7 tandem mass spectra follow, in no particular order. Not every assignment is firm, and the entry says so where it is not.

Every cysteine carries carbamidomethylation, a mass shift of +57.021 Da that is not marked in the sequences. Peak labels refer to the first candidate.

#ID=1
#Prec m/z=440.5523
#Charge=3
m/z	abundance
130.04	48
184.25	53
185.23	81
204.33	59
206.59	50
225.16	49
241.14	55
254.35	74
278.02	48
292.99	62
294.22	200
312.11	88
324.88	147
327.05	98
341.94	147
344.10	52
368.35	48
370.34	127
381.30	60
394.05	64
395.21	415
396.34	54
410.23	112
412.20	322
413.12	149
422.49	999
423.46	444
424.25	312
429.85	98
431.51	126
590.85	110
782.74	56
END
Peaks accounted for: none
Call: no confident match

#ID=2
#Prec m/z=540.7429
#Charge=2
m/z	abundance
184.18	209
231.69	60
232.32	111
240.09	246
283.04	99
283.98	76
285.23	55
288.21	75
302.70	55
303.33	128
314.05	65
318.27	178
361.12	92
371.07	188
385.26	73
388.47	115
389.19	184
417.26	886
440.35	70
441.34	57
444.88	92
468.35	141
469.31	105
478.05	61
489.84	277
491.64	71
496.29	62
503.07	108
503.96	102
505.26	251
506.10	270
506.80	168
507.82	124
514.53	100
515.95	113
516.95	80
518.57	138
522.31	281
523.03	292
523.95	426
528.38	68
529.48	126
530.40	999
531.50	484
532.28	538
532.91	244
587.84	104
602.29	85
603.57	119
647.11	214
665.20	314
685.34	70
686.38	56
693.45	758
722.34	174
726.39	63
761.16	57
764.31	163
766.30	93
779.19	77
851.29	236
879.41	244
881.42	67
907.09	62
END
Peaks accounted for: none
Call: unidentified

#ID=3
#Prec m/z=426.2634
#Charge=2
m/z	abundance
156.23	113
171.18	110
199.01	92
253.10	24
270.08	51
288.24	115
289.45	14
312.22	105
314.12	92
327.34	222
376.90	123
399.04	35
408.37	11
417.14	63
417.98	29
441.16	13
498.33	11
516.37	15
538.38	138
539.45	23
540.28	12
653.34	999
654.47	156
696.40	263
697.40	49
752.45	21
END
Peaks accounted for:
y2 +LR: 288.24
y4 +LD: 516.37
y5 +H: 653.34
y5++: 327.34
y6 +V: 752.45
y6++: 376.90
b2 +VV: 199.01
y2-H2O: 270.08
y4-H2O: 498.33
a2: 171.18
prec-H2O++: 417.14
y5 iso1: 654.47
Call: VVHLDLR
Reliability: moderate
Could also be: none close

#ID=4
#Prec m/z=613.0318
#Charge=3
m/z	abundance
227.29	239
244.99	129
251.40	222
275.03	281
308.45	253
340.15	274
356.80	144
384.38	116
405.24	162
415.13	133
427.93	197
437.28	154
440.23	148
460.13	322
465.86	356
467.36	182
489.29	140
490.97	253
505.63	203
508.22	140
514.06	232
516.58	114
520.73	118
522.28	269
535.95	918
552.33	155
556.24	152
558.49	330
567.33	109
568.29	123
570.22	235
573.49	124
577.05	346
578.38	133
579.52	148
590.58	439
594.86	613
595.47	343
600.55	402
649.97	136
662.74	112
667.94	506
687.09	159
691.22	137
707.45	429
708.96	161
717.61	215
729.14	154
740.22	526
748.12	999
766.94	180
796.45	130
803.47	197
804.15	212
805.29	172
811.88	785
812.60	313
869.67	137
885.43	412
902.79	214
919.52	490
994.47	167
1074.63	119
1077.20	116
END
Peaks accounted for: none
Call: no peptide assigned

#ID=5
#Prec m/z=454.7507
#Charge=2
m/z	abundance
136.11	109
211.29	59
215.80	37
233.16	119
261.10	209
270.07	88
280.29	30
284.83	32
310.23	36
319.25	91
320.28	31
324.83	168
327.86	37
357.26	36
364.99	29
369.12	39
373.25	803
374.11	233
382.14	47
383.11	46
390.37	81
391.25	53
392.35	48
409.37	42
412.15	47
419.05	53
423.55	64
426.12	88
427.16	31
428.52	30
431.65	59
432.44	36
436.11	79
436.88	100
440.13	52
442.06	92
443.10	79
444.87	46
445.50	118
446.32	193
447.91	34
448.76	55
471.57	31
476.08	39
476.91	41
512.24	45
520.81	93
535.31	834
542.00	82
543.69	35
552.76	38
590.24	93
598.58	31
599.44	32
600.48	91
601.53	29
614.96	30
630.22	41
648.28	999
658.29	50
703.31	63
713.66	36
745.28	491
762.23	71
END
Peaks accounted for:
y2 +YK: 310.23
y4 +PQ: 535.31
y5 +L: 648.28
y5++: 324.83
y6 +P: 745.28
y6++: 373.25
b2 +YP: 261.10
b6: 762.23
a2: 233.16
prec-H2O++: 445.50
Call: YPLPQYK
Reliability: high
Could also be: none close

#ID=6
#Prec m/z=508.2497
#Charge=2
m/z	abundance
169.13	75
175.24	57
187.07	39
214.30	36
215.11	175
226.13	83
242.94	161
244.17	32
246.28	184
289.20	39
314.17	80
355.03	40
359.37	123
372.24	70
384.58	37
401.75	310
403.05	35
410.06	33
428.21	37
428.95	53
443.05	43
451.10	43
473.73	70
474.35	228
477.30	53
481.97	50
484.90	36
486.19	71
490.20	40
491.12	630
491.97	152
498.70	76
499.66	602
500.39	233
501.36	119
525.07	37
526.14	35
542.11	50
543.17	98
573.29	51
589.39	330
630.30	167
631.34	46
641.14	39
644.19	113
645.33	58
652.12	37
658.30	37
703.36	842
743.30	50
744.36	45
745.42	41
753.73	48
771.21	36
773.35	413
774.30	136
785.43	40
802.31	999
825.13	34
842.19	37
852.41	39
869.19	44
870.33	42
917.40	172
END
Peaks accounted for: none
Call: no peptide assigned

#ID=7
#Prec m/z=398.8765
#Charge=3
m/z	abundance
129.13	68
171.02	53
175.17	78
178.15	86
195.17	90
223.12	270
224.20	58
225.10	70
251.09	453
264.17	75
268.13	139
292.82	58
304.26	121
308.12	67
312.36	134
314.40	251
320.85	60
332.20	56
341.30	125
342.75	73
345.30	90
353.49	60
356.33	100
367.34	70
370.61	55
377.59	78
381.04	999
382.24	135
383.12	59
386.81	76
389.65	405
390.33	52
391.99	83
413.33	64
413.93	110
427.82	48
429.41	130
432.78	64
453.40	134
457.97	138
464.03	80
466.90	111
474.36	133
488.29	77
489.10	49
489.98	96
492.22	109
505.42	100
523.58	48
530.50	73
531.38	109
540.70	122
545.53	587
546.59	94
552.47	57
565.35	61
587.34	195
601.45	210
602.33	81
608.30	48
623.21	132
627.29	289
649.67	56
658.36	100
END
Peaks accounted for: none
Call: no reliable match

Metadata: This one is from Oryza sativa. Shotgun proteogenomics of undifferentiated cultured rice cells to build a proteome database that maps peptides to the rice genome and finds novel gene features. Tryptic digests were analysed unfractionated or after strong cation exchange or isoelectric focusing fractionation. Protein digestion was performed with trypsin. Spectra from LTQ Orbitrap. MS2 resolution: low (0.5 m/z tolerance).